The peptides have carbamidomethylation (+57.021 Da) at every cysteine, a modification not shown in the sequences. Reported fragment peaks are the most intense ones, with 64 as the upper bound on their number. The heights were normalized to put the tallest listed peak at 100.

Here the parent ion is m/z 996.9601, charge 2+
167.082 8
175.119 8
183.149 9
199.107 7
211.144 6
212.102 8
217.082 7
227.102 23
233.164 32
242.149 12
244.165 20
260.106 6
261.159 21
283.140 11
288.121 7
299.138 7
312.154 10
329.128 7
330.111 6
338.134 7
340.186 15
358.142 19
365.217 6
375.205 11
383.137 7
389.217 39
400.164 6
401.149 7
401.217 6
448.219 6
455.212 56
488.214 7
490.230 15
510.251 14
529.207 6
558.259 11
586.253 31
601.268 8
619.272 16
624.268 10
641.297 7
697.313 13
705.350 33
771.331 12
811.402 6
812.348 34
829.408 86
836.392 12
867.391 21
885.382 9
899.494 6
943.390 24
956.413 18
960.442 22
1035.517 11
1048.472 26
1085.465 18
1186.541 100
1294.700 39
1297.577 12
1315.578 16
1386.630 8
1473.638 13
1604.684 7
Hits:
1. FLQMSAEPEMPLEDMPK (99%)
Monoisotopic mass: 1991.9043 Da
Precursor neutral mass: 1991.906 Da
Matched peaks:
167.082 8 unassigned
175.119 8 unassigned
183.149 9 PL-CO internal
199.107 7 EP-CO internal
211.144 6 PL internal
212.102 8 unassigned
217.082 7 unassigned
227.102 23 EP internal
233.164 32 a2
242.149 12 LQ internal
244.165 20 y2
260.106 6 QM internal
261.159 21 b2
283.140 11 unassigned
288.121 7 unassigned
299.138 7 unassigned
312.154 10 unassigned
329.128 7 unassigned
330.111 6 unassigned
338.134 7 unassigned
340.186 15 PLE internal
358.142 19 PEM internal
365.217 6 unassigned
375.205 11 y3
383.137 7 unassigned
389.217 39 b3
400.164 6 unassigned
401.149 7 unassigned
401.217 6 unassigned
448.219 6 unassigned
455.212 56 PLED internal
488.214 7 unassigned
490.230 15 y4
510.251 14 unassigned
529.207 6 unassigned
558.259 11 unassigned
586.253 31 PLEDM internal
601.268 8 y5-H2O
619.272 16 y5
624.268 10 unassigned
641.297 7 unassigned
697.313 13 unassigned
705.350 33 unassigned
771.331 12 unassigned
811.402 6 y7-H2O
812.348 34 unassigned
829.408 86 y7
836.392 12 unassigned
867.391 21 unassigned
885.382 9 unassigned
899.494 6 unassigned
943.390 24 unassigned
956.413 18 unassigned
960.442 22 y8
1035.517 11 unassigned
1048.472 26 unassigned
1085.465 18 unassigned
1186.541 100 y10
1294.700 39 unassigned
1297.577 12 y11-H2O
1315.578 16 y11
1386.630 8 y12
1473.638 13 y13
1604.684 7 y14

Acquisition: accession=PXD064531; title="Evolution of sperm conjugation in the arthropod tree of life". Sample conditions: organism: Cuerna striata; material: spermatostyles (pooled from several males); extract: SDS-PAGE gel slice, in-gel tryptic digest; fraction: gel slice 2. Peptides were produced with trypsin as the protease. Instrument: Orbitrap Fusion Lumos.